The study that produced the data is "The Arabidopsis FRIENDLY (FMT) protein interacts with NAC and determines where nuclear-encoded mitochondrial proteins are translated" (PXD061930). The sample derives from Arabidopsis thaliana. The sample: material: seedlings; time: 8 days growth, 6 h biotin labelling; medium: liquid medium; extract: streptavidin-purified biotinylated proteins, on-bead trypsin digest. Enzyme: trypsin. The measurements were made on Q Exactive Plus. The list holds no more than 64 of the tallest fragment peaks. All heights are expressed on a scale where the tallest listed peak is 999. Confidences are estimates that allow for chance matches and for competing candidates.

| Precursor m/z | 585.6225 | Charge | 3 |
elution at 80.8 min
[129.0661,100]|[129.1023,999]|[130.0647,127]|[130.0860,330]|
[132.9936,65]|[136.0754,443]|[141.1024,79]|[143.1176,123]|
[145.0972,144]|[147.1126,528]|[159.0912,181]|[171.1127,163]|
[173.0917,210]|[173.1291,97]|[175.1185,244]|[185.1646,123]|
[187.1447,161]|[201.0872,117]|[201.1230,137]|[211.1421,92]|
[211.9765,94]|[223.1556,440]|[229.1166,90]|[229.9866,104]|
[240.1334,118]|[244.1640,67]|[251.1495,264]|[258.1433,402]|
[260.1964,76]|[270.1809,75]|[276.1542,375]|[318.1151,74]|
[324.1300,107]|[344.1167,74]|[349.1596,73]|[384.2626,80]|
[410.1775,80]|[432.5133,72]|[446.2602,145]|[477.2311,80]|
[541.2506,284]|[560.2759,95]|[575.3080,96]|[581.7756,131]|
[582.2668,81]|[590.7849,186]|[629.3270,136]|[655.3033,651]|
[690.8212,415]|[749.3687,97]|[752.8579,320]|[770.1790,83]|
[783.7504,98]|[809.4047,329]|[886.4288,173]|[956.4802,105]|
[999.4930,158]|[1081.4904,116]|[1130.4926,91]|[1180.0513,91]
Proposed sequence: HIGREEEETVEAVEK 99%
Molecular formula: C73H119N21O29 | Calculated monoisotopic mass: 1753.8483 Da | Matched intensity: 63% | Measured neutral mass: 1753.846 Da
Fragment matches: y1-18 129.1023 | y1-17 130.0860 | internal IG-28 143.1176 | y1 147.1126 | internal IG 171.1127 | internal EA-28 173.0917 | internal TV-28 173.1291 | internal EA 201.0872 | internal TV 201.1230 | a2 223.1556 | internal VE 229.1166 | b2 251.1495 | y2-18 258.1433 | y2 276.1542 | y4 446.2602 | b9^2+ 541.2506 | y5 575.3080 | y10^2+ 581.7756 | b10-17^2+ 582.2668 | b10^2+ 590.7849 | b11^2+ 655.3033 | b12^2+ 690.8212 | y13^2+ 752.8579 | y14^2+ 809.4047 | b9 1081.4904